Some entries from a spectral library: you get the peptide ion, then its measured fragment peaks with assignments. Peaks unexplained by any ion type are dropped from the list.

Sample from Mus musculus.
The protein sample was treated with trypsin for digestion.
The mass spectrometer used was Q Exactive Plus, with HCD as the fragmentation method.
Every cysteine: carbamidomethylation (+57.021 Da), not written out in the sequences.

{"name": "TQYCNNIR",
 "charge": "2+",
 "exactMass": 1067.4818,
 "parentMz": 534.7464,
 "ms2": [[74.061, 423, "a1"], [84.045, 123, "imm Q-NH3"], [86.097, 130, "imm L/I"], [101.071, 66, "imm Q"], [112.087, 38, "imm R-NH3"], [133.043, 51, "imm C(cam)"], [136.076, 138, "imm Y"], [158.092, 37, "y1-NH3"], [175.119, 313, "y1"], [202.118, 33, "a2"], [212.102, 66, "b2-H2O"], [213.086, 52, "b2-NH3"], [230.113, 437, "b2"], [288.202, 74, "y2"], [393.172, 28, "b3"], [402.245, 31, "y3"], [499.257, 41, "y4-NH3"], [516.292, 157, "y4"], [676.318, 422, "y5"], [822.349, 29, "y6-NH3"], [839.381, 1000, "y6"], [950.416, 77, "y7-NH3"]]}
Confidence: 0.99

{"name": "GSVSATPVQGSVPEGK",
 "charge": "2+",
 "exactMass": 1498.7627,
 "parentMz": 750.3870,
 "ms2": [[129.102, 133, "y1-H2O"], [147.113, 111, "y1"], [187.107, 96, "y2-NH3"], [204.134, 208, "y2"], [226.118, 161, "b3-H2O"], [244.129, 66, "b3"], [260.124, 75, "int SAT"], [313.150, 99, "b4-H2O"], [325.186, 148, "int PVQ"], [331.161, 73, "b4"], [384.187, 90, "b5-H2O"], [412.219, 70, "y4-H2O"], [430.229, 1000, "y4"], [469.239, 83, "int PVQGS"], [485.236, 117, "b6-H2O"], [499.266, 93, "y10²⁺"], [529.298, 83, "y5"], [568.309, 107, "int PVQGSV"], [669.354, 61, "y14-H2O²⁺"], [673.352, 195, "y7"], [784.378, 86, "y8-NH3"], [801.409, 107, "y8"], [997.529, 758, "y10"], [1098.575, 215, "y11"]]}
Confidence: 0.99

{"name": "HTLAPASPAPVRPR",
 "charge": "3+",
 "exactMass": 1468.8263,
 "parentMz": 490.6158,
 "ms2": [[110.071, 1000, "imm H"], [175.119, 281, "y1"], [238.119, 73, "int PAS-H2O"], [239.113, 225, "b2"], [240.135, 74, "int APA"], [256.128, 100, "int PAS"], [272.171, 122, "y2"], [312.699, 77, "y5²⁺"], [396.746, 131, "y7²⁺"], [423.234, 70, "b4"], [484.613, 173, "precursor-H2O³⁺"], [484.946, 181, "precursor-H2O³⁺+i"], [524.305, 540, "y10²⁺"], [559.824, 227, "y11²⁺"], [607.367, 88, "y5-NH3"], [616.366, 204, "y12²⁺"], [624.391, 135, "y5"], [660.345, 70, "b7-H2O"], [666.889, 197, "y13²⁺"], [775.457, 75, "y7-NH3"], [792.482, 123, "y7"]]}
Confidence: 0.99

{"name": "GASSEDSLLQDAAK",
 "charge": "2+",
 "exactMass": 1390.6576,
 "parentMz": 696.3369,
 "ms2": [[101.071, 487, "a2"], [102.055, 250, "imm E"], [129.066, 544, "b2"], [129.102, 640, "y1-H2O"], [130.086, 219, "y1-NH3"], [143.082, 141, "int AA"], [147.076, 124, "int SS-CO"], [147.113, 453, "y1"], [157.060, 213, "int SS-H2O"], [175.070, 186, "int SS"], [189.087, 253, "int SE-CO"], [198.087, 184, "b3-H2O"], [199.071, 134, "int SE-H2O"], [201.123, 269, "y2-NH3"], [216.098, 234, "b3"], [217.081, 224, "int SE"], [218.149, 210, "y2"], [242.150, 119, "int LQ"], [244.092, 125, "int QD"], [245.076, 145, "int ED"], [258.108, 184, "int DAA"], [285.119, 173, "b4-H2O"], [289.186, 290, "y3"], [332.109, 133, "int SED"], [404.215, 486, "y4"], [419.140, 181, "int SSED"], [514.263, 119, "y5-H2O"], [515.247, 212, "y5-NH3"], [532.273, 496, "y5"], [645.356, 896, "y6"], [758.441, 438, "y7"], [845.470, 593, "y8"], [960.497, 1000, "y9"], [1071.522, 151, "y10-H2O"], [1089.541, 348, "y10"], [1176.571, 285, "y11"], [1263.599, 144, "y12"]]}
Confidence: 0.99

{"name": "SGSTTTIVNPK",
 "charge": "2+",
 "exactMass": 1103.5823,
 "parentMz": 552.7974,
 "ms2": [[84.081, 366, "imm K-NH3"], [86.097, 1000, "imm L/I"], [87.056, 55, "imm N"], [129.102, 663, "y1-H2O"], [130.086, 153, "y1-NH3"], [145.060, 194, "b2"], [147.113, 471, "y1"], [214.082, 64, "b3-H2O"], [226.154, 59, "y2-H2O"], [232.093, 72, "b3"], [244.165, 270, "y2"], [315.127, 82, "b4-H2O"], [358.208, 135, "y3"], [457.278, 143, "y4"], [570.355, 123, "y5"], [671.405, 231, "y6"], [772.456, 183, "y7"], [873.505, 69, "y8"]]}
Confidence: 0.99